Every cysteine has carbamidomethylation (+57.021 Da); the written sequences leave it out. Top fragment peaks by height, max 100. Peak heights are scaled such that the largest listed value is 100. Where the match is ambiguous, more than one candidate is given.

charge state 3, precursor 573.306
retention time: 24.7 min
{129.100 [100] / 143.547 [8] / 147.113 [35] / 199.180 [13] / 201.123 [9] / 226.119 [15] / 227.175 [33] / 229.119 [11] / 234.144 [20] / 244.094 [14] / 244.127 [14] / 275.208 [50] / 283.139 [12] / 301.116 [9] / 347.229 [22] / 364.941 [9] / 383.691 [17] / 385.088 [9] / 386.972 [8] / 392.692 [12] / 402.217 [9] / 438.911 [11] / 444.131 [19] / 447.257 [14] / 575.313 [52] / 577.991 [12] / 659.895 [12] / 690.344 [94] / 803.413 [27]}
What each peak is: 147.113 [y1 +K] | 275.208 [y2 +K] | 447.257 [y4 +GD] | 575.313 [y6 +GA] | 690.344 [y7 +D] | 402.217 [y8++ +I] | 229.119 [b2 +ID] | 392.692 [b7-H2O++] | 201.123 [a2] | 199.180 [internal II-CO] | 227.175 [internal II] | 244.094 [internal EN] | 244.127 [internal DK] | 301.116 [internal DGAG]
Ranked matches:
* IDKENTTIIDGAGDKK | highly likely
Modified residues: none | Molecular formula: C72H124N20O28 | Theoretical neutral mass: 1716.8894 Da | Share of listed intensity explained: 55% | Bonds covered: 7 of 15 | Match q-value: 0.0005 | Neutral mass: 1716.896 Da | Order not shown by the fragments: I1-D2, K3-I8, G11-A12, G13-D14

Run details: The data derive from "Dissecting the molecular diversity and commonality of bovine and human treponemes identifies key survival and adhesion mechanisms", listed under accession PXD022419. Conditions of this sample: material: cell pellet. The sample was digested using trypsin. Measurements were performed with Q Exactive as the instrument.